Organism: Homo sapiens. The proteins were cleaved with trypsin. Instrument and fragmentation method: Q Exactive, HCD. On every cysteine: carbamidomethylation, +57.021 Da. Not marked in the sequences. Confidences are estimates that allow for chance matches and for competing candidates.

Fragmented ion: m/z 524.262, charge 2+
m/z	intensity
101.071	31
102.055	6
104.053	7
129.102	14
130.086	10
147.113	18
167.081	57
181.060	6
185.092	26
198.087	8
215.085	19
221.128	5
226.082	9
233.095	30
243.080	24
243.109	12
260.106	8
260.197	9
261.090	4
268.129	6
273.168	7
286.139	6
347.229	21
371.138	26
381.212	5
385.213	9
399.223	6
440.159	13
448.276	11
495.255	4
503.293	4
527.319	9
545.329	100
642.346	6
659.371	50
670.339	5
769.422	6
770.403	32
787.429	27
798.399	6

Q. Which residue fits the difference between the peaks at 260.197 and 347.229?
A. The peaks are 87.032 apart, matching serine (S) with residue mass 87.032.

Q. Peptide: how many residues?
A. Length: 9 residues.

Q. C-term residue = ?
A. Lysine, written K.

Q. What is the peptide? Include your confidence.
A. {"EMQNPTSLK": "near certain, 99%"}

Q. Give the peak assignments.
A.
- 101.071: imm. Q
- 102.055: a1
- 104.053: imm. M
- 129.102: y1-18
- 130.086: y1-17
- 147.113: y1
- 233.095: a2
- 243.080: b2-18
- 243.109: int QN
- 260.106: int MQ
- 260.197: y2
- 261.090: b2
- 268.129: int PTS-18
- 273.168: y5^2
- 286.139: int PTS
- 347.229: y3
- 371.138: b3-18
- 385.213: y7-18^2
- 399.223: int PTSL
- 448.276: y4
- 527.319: y5-18
- 545.329: y5
- 642.346: y6-17
- 659.371: y6
- 769.422: y7-18
- 770.403: y7-17
- 787.429: y7